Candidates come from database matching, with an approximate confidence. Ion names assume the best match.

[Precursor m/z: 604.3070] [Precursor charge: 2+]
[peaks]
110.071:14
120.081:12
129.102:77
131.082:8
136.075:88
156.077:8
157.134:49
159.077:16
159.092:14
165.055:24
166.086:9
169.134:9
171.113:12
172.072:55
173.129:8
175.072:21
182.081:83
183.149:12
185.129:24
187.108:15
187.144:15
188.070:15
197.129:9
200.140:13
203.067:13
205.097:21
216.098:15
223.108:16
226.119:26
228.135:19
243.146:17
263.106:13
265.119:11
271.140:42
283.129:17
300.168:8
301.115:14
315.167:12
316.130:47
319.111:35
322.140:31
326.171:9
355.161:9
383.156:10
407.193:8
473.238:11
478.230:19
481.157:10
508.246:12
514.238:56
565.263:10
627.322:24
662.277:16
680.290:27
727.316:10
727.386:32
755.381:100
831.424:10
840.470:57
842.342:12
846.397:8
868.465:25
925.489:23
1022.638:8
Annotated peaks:
136.075	Y immonium
182.081	y1
265.119	y2-H2O
283.129	y2
301.115	int. GQD
322.140	y3-H2O
514.238	b5
627.322	b6
727.386	a7
755.381	b7
840.470	a8
868.465	b8
925.489	b9
Peptide matches:
#1 GRGQDLQIGTY: secure, 99%
PTMs: none
Calculated mass: 1206.5993 Da
Cleavages seen: 6 of 10
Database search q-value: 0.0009
From protein: NADH-ubiquinone oxidoreductase 75 kDa subunit, mitochondrial (nuo-5, Q9N4Y8)
Protein positions: 202-212
Taxon: Caenorhabditis elegans
Neutral mass: 1206.599 Da

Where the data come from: Derived from Caenorhabditis elegans. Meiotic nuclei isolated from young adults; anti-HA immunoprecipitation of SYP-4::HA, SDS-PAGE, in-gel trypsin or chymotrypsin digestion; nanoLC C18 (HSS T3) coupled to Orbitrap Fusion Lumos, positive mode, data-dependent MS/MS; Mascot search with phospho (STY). The sample: strain: syp-4::ha(ie29); gfp::cosa-1(meIs8); genotype: HA-tagged SYP-4, GFP-tagged COSA-1; material: meiotic nuclei from germline; time: young adult (48 hours after L1); medium: peptone-enriched nematode growth medium with E. coli OP50; treatment: bait: anti-HA antibody (SYP-4::HA); extract: anti-HA immunoprecipitation, in-gel digestion. enzyme=chymotrypsin.